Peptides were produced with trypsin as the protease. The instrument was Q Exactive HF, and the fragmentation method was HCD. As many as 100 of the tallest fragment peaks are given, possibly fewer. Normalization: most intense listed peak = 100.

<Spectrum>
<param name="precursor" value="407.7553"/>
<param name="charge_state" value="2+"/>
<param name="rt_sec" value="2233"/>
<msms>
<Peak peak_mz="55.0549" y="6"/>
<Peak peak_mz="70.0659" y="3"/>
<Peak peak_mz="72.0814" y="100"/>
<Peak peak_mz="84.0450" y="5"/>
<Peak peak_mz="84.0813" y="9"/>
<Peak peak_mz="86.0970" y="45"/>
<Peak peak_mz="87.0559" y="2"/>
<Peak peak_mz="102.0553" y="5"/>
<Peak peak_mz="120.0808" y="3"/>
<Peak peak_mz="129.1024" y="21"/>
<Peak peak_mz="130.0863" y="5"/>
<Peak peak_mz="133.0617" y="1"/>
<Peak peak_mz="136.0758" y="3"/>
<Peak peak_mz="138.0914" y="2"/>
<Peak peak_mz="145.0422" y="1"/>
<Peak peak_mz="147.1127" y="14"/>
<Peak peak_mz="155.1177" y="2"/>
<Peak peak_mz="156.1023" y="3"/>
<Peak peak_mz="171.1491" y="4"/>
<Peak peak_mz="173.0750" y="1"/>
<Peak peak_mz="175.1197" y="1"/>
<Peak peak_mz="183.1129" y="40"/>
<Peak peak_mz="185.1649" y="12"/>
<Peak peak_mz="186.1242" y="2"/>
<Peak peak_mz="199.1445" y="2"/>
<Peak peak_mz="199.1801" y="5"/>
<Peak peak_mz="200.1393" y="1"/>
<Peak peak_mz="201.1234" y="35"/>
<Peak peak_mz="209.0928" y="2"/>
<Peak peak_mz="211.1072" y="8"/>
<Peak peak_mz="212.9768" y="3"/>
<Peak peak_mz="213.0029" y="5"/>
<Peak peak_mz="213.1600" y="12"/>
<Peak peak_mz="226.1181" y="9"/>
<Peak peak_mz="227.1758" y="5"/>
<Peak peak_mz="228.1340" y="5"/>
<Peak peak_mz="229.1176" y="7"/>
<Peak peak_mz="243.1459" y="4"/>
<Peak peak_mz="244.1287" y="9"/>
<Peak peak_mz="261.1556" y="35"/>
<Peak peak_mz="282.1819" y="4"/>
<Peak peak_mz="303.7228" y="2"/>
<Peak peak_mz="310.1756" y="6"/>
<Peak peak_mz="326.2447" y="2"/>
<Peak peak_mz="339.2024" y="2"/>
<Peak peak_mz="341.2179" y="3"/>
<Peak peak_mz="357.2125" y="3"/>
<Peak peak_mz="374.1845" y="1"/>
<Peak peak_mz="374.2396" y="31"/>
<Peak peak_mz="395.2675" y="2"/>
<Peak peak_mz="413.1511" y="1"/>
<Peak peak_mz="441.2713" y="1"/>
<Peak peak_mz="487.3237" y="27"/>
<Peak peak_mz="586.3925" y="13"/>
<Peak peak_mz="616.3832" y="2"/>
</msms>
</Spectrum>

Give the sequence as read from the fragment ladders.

The precursor at m/z 407.7553, charge 2+, has a neutral mass of 813.496 Da.

y series, read from the C-terminus, starting from water plus a proton (19.018):
y1 147.1127: +128.0949 = K
y2 261.1556: +114.0429 = N
y3 374.2396: +113.0840 = L/I
y4 487.3237: +113.0841 = L/I
y5 586.3925: +99.0688 = V
From: last y ion; to: whole peptide (MH+); difference: 228.11 = possibly D + L/I, or E + V, or M + P (order not shown)

Reading the b ions from the N-terminus, with a proton (1.007) as the start:
b2 229.1176: +228.1103 = possibly D + L/I, or E + V, or M + P (order not shown)
b4 441.2713: +212.1537 = possibly L/I + V (order not shown)
What is left from the last b ion to MH+ less water: 355.22 = an open gap

So far the sequence reads <228.1103>VLLNK, with masses in place of the unread parts. L = Leu or Ile.

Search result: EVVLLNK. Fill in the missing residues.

The gap of 228.1103 is EV, calculated 228.111.
Calculated mass 813.496 Da; observed 813.496 Da.

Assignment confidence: 0.99
Assignments: 147.11 [y1]; 261.16 [y2]; 374.24 [y3]; 487.32 [y4]; 586.39 [y5]; 229.12 [b2]; 441.27 [b4]; 129.10 [y1-H2O]; 130.09 [y1-NH3]; 243.15 [y2-H2O]; 244.13 [y2-NH3]; 357.21 [y3-NH3]; 211.11 [b2-H2O]; 310.18 [b3-H2O]; 102.06 [a1]; 201.12 [a2]; 171.15 [internal VV-CO]; 185.16 [internal VL-CO]; 199.14 [internal VV]; 199.18 [internal LL-CO]; 200.14 [internal LN-CO]; 213.16 [internal VL]; 227.18 [internal LL]; 228.13 [internal LN]; 326.24 [internal VLL]; 341.22 [internal LLN]; 72.08 [Imm-V]; 84.05 [Imm-E-H2O]; 84.08 [Imm-K-NH3]; 86.10 [Imm-L/I]; 87.06 [Imm-N]